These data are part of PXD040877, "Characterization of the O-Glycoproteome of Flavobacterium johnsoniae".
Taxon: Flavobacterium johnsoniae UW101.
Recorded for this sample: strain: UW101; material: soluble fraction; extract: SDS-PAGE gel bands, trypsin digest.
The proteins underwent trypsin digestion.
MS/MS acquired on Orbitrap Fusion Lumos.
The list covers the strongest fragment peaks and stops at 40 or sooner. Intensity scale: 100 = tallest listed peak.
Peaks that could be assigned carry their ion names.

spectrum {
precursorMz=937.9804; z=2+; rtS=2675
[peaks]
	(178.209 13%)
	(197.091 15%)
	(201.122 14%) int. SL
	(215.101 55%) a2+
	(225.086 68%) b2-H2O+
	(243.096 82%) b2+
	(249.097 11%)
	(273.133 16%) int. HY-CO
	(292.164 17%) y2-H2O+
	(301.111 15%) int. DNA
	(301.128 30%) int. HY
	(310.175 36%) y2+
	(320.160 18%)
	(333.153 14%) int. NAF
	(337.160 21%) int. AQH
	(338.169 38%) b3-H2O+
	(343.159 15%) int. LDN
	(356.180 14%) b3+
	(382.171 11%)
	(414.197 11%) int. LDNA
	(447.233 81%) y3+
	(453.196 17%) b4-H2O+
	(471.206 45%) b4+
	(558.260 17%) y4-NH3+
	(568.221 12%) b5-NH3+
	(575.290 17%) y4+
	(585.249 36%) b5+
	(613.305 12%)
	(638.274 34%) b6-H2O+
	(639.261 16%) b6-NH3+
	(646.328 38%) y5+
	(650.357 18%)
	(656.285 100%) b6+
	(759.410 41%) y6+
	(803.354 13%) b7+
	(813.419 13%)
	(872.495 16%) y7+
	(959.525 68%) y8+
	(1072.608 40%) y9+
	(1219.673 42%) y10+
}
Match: (+26.02)-ESLDNAFISIIAQHYK
Confidence: 90%
Precursor mass error: -6.0 ppm
Matched intensity: 91%
Bond coverage: 13 of 15
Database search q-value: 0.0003
Protein: Uncharacterized protein (Fjoh_0411, A5FMX9)
Taxon: Flavobacterium johnsoniae
Precursor neutral mass: 1873.946 Da
Stretches of unproven order: E1-S2, Y15-K16